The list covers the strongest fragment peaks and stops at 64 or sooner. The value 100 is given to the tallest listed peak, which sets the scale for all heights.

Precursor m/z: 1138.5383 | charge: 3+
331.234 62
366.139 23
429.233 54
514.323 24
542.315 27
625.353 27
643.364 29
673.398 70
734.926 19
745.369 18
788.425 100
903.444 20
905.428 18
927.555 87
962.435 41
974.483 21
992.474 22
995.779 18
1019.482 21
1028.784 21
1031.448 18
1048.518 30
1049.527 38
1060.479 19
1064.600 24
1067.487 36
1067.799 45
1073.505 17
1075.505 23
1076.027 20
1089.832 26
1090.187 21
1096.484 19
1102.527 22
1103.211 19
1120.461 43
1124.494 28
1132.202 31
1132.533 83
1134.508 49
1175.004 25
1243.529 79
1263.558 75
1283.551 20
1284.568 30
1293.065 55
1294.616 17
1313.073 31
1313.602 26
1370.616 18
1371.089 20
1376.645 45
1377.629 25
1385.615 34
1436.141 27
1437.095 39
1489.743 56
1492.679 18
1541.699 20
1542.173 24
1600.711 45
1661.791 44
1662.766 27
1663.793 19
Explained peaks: y3 (331.234) | b4 (429.233) | a5 (514.323) | b5 (542.315) | b6-H2O (625.353) | b6 (643.364) | y6 (673.398) | y13++ (745.369) | y7 (788.425) | y8 (903.444) | b15++ (905.428) | y9 (974.483) | b17++ (1019.482) | b18-NH3++ (1067.487) | b18++ (1076.027) | y19++ (1124.494) | prec-H2O+++ (1132.533) | y10 (1134.508) | y20++ (1175.004) | y21++ (1243.529) | y11 (1263.558) | y22-NH3++ (1284.568) | y22++ (1293.065) | b22++ (1313.602) | b23++ (1371.089) | y12 (1376.645) | y13 (1489.743) | y26-H2O++ (1541.699) | b26++ (1542.173) | y15 (1661.791)
ID: LVTDLTK[+58.0055]VHTEC[+57.0215]C[+57.0215]HGDLLEC[+57.0215]ADDRADLAK (75%)
Observed mass: 3412.593 Da

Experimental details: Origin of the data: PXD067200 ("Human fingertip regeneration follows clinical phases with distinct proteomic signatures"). Source organism: Homo sapiens. Wound fluid proteins separated by gel; gel regions excised, reduced, alkylated, in-gel trypsin digested; retention time peptide standards spiked; nano-LC with trap column, 90 min gradient; Q Exactive HF data-dependent acquisition, label-free. Enzyme: trypsin. The mass spectrometer used for acquisition was Q Exactive HF.